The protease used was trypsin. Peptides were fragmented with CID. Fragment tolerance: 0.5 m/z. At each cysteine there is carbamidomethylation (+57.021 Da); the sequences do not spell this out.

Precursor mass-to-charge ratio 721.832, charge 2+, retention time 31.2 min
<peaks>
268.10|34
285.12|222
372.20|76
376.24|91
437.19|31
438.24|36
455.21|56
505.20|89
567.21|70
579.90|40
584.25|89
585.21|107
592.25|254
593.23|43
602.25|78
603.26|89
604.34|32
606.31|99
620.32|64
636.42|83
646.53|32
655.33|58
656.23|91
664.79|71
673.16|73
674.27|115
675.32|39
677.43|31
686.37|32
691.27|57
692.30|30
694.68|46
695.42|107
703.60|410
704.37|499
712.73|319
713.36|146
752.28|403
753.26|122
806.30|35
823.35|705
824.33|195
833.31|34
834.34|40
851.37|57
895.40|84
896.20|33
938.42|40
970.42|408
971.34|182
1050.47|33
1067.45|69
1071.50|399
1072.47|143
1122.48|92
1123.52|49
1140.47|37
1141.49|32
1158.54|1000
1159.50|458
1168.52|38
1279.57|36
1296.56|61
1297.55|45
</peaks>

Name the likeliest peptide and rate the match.
NGLSTFACSETQK
Estimated confidence: almost certain
Competing matches: none in contention

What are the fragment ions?
376.24: y3 | 505.20: y4 | 592.25: y5 | 752.28: y6 | 823.35: y7 | 970.42: y8 | 1071.50: y9 | 1158.54: y10 | 579.90: y10++ | 636.42: y11++ | 664.79: y12++ | 285.12: b3 | 372.20: b4 | 620.32: b6 | 691.27: b7 | 851.37: b8 | 938.42: b9 | 1067.45: b10 | 1168.52: b11 | 1296.56: b12 | 806.30: y7-NH3 | 268.10: b3-NH3 | 455.21: b5-H2O | 602.25: b6-H2O | 603.26: b6-NH3 | 674.27: b7-NH3 | 833.31: b8-H2O | 834.34: b8-NH3 | 1050.47: b10-NH3 | 1279.57: b12-NH3 | 712.73: parent-H2O++ | 593.23: y5 13C | 604.34: b6-NH3 13C | 675.32: b7-NH3 13C | 692.30: b7 13C | 753.26: y6 13C | 824.33: y7 13C | 971.34: y8 13C | 1072.47: y9 13C | 1159.50: y10 13C | 1297.55: b12 13C

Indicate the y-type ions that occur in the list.
y3, y4, y5, y6, y7, y8, y9, y10, y11 and y12.

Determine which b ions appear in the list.
b3, b4, b6, b7, b8, b9, b10, b11 and b12.

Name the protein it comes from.
phosphoglycerate mutase (2,3-diphosphoglycerate-independent) (CHLRE_06g272050v5, A8HVU5), residues 420 to 432 (other genes whose proteins hold it: 1).

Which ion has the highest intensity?
At m/z 1158.54: y10, corresponding to the last 10 residues (STFACSETQK), charge 1+.